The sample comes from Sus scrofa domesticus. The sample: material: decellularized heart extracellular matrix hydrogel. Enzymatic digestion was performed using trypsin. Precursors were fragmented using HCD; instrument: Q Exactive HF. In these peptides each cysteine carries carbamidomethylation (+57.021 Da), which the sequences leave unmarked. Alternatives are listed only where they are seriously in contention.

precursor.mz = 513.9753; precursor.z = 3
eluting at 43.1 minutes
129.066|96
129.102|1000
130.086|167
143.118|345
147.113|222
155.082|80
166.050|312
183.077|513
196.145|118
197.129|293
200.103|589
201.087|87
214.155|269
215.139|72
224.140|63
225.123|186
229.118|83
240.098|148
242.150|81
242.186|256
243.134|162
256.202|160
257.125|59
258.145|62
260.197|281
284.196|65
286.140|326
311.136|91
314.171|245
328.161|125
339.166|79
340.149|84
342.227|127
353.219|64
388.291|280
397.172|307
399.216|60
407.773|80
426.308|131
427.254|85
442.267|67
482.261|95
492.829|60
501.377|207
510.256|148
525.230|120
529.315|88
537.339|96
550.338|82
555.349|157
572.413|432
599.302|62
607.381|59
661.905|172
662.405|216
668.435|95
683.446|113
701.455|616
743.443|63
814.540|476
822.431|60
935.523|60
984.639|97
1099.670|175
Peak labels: 147.113 (y1 +K), 260.197 (y2 +L), 388.291 (y3 +K), 501.377 (y4 +L), 572.413 (y5 +A), 701.455 (y6 +E), 814.540 (y7 +L), 407.773 (y7++), 984.639 (y9 +GL), 492.829 (y9++), 1099.670 (y10 +D), 550.338 (y10++), 200.103 (b2 +AQ), 328.161 (b3 +Q), 129.102 (y1-H2O), 130.086 (y1-NH3), 242.186 (y2-H2O), 683.446 (y6-H2O), 342.227 (y6-H2O++), 661.905 (y12-H2O++), 183.077 (b2-NH3), 311.136 (b3-NH3), 822.431 (b8-NH3), 201.087 (EA internal), 214.155 (QL-CO internal), 215.139 (LE-CO internal), 225.123 (LE-H2O internal), 229.118 (LD internal), 242.150 (QL internal), 243.134 (LE internal), 257.125 (QQ internal), 284.196 (GLL internal), 286.140 (LDG internal), 314.171 (LEA internal), 426.308 (ALKL internal), 427.254 (LLEA internal), 442.267 (EALK internal), 662.405 (y12-H2O++ 13C)
Best hit: AQQLDGLLEALKLK
Match probability: 99%
PTMs: none
Mass error: +0.6 ppm
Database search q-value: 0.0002
Observed mass: 1538.904 Da